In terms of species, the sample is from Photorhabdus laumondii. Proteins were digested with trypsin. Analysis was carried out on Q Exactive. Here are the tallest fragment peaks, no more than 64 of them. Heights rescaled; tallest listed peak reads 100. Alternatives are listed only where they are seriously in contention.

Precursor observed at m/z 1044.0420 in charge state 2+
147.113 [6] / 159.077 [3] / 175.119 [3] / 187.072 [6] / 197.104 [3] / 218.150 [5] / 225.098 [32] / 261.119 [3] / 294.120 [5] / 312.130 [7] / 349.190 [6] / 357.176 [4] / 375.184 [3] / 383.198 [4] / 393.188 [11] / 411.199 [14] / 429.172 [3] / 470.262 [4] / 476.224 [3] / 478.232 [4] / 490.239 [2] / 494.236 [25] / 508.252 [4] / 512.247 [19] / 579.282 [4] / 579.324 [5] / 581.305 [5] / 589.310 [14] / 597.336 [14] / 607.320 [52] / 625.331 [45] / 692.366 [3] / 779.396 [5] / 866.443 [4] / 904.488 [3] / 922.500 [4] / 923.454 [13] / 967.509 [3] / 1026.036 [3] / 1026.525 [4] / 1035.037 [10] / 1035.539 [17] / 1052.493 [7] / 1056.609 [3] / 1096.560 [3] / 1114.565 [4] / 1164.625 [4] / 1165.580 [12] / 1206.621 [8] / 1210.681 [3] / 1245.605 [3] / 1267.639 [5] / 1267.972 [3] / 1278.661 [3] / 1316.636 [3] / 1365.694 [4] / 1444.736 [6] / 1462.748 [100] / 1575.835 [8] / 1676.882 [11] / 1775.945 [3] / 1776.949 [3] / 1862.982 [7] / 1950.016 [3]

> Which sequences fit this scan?
* HSSVTIPSILEGSSLTEMAK: 0.99

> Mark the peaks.
y14 (1462.748); b6-18 (607.320); b6 (625.331); b2 (225.098); b5-18 (494.236); b5 (512.247); prec-18(2+) iso1 (1035.539); b4 (411.199); a6 (597.336); y9 (923.454); y11 (1165.580); b4-18 (393.188); y16 (1676.882); prec-18(2+) (1035.037); y15 (1575.835); y18 (1862.982); b3 (312.130); y10 (1052.493); y3 (349.190); EG internal (187.072); y14-18 (1444.736); y1 (147.113); b3-18 (294.120); y7 (779.396); y2 (218.150); y13 (1365.694); b9 (922.500); y5 (579.282); y4 (478.232); b11 (1164.625); a4 (383.198); b9-18 (904.488); y12 (1278.661); y6 (692.366); EG-28 internal (159.077); y17 iso1 (1776.949); SSVT internal (375.184); y19 (1950.016); a2 (197.104); y17 (1775.945)

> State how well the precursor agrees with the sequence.
The calculated m/z equals 1044.0381; accordingly, the error equals +3.7 ppm.

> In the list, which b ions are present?
b2, b3, b4, b5, b6, b9 and b11.